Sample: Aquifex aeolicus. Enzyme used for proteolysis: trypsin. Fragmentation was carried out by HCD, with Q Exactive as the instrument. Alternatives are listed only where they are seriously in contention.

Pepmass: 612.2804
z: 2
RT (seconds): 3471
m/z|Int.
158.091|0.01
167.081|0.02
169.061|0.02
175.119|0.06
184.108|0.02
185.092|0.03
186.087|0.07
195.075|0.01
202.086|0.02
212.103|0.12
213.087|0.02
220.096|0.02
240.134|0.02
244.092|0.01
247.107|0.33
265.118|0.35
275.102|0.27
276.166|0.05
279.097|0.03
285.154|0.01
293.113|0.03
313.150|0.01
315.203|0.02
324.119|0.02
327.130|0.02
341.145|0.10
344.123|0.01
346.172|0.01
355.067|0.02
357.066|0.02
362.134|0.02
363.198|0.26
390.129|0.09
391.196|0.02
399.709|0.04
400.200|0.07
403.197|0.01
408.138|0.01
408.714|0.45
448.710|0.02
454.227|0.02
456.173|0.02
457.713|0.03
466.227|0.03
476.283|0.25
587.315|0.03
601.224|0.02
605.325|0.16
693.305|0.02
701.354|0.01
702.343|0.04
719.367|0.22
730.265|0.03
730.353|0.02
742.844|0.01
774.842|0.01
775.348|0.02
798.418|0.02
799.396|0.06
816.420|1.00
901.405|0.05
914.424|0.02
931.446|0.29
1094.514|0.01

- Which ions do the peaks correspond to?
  [(816.42, "y7"), (408.71, "y7^2"), (265.12, "a2"), (931.45, "y8"), (275.10, "b2-H2O"), (363.20, "y3"), (476.28, "y4"), (719.37, "y6"), (605.33, "y5"), (212.10, "int PN"), (341.15, "int PNE"), (390.13, "b3-H2O"), (400.20, "y7-NH3^2"), (799.40, "y7-NH3"), (175.12, "y1"), (276.17, "y2"), (399.71, "y7-H2O^2"), (702.34, "y6-NH3"), (293.11, "b2"), (466.23, "y8^2"), (730.27, "b6-H2O"), (587.32, "y5-H2O"), (279.10, "int YD"), (185.09, "int DP-CO"), (457.71, "y8-NH3^2"), (456.17, "int DPNE"), (184.11, "int PN-CO"), (454.23, "int PNEL"), (914.42, "y8-NH3"), (213.09, "int DP"), (327.13, "int DPN"), (601.22, "b5-H2O"), (701.35, "y6-H2O"), (244.09, "int NE"), (408.14, "b3"), (158.09, "y1-NH3"), (1094.51, "y9"), (346.17, "y3-NH3")]

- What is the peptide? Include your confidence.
  #1 EYDPNELSTR (confidence 99%)

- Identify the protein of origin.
  Transcription termination factor Rho (rho, O67031), residues 167 to 176.

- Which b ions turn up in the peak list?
  b2 and b3.

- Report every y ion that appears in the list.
  y1, y2, y3, y4, y5, y6, y7, y8 and y9.

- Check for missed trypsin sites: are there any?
  None present.